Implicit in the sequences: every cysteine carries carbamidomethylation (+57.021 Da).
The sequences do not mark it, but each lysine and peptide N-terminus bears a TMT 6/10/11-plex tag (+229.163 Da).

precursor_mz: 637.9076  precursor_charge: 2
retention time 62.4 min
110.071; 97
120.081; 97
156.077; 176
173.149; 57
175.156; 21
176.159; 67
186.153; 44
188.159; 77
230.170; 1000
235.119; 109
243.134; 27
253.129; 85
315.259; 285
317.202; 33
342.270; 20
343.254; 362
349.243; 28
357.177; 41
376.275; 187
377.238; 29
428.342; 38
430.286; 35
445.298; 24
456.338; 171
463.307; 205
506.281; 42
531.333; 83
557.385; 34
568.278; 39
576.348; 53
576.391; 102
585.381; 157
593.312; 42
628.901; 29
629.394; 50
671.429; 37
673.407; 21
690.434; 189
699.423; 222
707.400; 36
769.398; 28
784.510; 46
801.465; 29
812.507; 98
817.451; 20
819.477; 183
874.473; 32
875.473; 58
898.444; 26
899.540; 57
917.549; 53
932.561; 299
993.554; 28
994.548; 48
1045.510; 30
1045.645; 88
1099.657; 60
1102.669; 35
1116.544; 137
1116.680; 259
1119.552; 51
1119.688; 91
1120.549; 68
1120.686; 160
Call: IIENLSK (confident, 99%)
Mods: only the fixed ones
Formula: C52[13C]8H105N11[15N]2O16
Monoisotopic mass: 1273.8011 Da
Bonds covered: 6 of 6
From protein: Karyopherin alpha 3 (Kap-alpha3, O76522)
Protein's organism: Drosophila melanogaster
Stretches of unproven order: none
Fragment matches: cleaved tag at 230.170 | b1 at 343.254 | y6 at 932.561 | a1 at 315.259 | b4 at 699.423 | y2 at 463.307 | y4 at 690.434 | y1 at 376.275 | y5 at 819.477 | b2 at 456.338 | b3 at 585.381 | y3 at 576.391 | b5 at 812.507 | b6 at 899.540 | prec-17^2 at 629.394 | a5 at 784.510 | internal-IEN at 357.177 | a2 at 428.342 | a4 at 671.429 | a3 at 557.385 | y5-18 at 801.465 | prec-18^2 at 628.901 | internal-IE at 243.134 | y2-18 at 445.298 | y4-17 at 673.407

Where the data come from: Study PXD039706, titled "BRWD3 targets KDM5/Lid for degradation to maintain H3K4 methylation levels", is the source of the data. This one is from Drosophila melanogaster. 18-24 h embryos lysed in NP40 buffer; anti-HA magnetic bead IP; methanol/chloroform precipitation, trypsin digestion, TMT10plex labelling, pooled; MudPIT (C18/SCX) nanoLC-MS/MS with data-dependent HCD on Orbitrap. Experimental condition: material: embryos; time: 18-24 h after egg laying; extract: anti-HA immunoprecipitation; mixed conditions: BRWD3-HA IP and Oregon-R control IP, 3 replicates each. Protein cleavage by trypsin. Which instrument and fragmentation? Orbitrap Fusion and HCD.